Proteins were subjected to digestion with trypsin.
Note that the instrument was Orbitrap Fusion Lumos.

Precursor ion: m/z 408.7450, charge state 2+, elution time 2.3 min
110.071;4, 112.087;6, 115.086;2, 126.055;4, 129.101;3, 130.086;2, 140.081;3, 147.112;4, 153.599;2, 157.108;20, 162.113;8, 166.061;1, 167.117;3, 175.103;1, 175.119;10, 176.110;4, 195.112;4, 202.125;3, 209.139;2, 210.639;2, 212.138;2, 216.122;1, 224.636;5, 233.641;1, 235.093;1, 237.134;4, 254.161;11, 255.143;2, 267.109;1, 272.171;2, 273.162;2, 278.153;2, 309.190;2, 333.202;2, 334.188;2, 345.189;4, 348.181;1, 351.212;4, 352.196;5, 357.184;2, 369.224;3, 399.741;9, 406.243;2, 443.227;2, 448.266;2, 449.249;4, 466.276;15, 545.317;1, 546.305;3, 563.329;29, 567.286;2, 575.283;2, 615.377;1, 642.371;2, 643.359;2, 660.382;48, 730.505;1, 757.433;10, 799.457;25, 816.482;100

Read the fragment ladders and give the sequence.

The precursor at m/z 408.7450 with charge 2+ has a neutral mass of 815.475 Da.

The y ladder begins at 19.018 (water plus a proton) and is read from the C-terminus:
y1 175.119: +156.101 = R
y2 272.171: +97.052 = P
y3 369.224: +97.053 = P
y4 466.276: +97.052 = P
y5 563.329: +97.053 = P
y6 660.382: +97.053 = P
Whole peptide (MH+) minus the last y ion: 156.10 = R

b series | from N-terminus | start H+ (1.007):
b2 254.161: +253.154 = a gap that fits P + R (order open)
b3 351.212: +97.051 = P
b4 448.266: +97.054 = P
b5 545.317: +97.051 = P
b6 642.371: +97.054 = P
MH+ - H2O - last b ion: 156.10 = R

Answer: the peptide is RPPPPPR, with calculated mass 815.477 Da.

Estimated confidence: 99%
Peak identities:
  816.482 precursor
  660.382 y6
  563.329 y5
  157.108 y1-H2O
  466.276 y4
  254.161 b2
  175.119 y1
  399.741 precursor-H2O²⁺
  112.087 immonium R-NH3
  352.196 y3-NH3
  224.636 b4²⁺
  351.212 b3
  195.112 internal PP
  237.134 b2-NH3
  449.249 y4-NH3
  369.224 y3
  167.117 internal PP-CO
  546.305 y5-NH3
  334.188 b3-NH3
  448.266 b4
  643.359 y6-NH3
  642.371 b6
  272.171 y2
  333.202 b3-H2O
  255.143 y2-NH3
  273.162 b5²⁺
  545.317 b5
  216.122 b4-NH3²⁺
  233.641 y4²⁺